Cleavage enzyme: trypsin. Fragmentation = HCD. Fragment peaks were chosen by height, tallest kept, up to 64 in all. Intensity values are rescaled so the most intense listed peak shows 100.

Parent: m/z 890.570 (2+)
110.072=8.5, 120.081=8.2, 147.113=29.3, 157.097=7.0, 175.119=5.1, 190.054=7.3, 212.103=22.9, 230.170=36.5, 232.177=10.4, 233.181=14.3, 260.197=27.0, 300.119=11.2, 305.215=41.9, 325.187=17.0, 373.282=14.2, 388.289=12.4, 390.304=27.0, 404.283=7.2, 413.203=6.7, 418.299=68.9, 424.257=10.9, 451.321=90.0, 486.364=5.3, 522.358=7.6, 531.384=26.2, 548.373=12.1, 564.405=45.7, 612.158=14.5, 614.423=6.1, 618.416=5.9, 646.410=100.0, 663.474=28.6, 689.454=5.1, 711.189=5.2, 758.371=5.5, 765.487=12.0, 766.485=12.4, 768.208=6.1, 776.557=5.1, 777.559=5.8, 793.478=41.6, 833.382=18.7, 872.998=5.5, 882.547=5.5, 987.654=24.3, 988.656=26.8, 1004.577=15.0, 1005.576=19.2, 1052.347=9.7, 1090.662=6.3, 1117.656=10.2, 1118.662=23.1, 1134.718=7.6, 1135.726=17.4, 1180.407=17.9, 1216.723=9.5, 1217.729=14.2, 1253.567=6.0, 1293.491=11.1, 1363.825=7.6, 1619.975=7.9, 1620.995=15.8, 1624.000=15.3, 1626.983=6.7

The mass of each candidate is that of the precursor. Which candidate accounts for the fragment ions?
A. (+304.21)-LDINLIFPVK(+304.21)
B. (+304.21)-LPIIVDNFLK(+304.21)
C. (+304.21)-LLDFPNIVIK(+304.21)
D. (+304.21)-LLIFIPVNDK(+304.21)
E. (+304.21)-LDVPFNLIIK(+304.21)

(+304.21)-LLDFPNIVIK(+304.21), choice C.

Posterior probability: 0.99
Peak annotations:
* 120.081 = imm F
* 212.103 = int. PN
* 305.215 = whole tag
* 325.187 = int. PNI
* 390.304 = a1
* 418.299 = b1
* 424.257 = int. PNIV
* 451.321 = y1
* 531.384 = b2
* 564.405 = y2
* 618.416 = a3
* 646.410 = b3
* 663.474 = y3
* 765.487 = a4
* 776.557 = y4
* 793.478 = b4
* 987.654 = y6
* 988.656 = y6 M+1
* 1004.577 = b6
* 1117.656 = b7
* 1134.718 = y7
* 1216.723 = b8
* 1217.729 = b8 M+1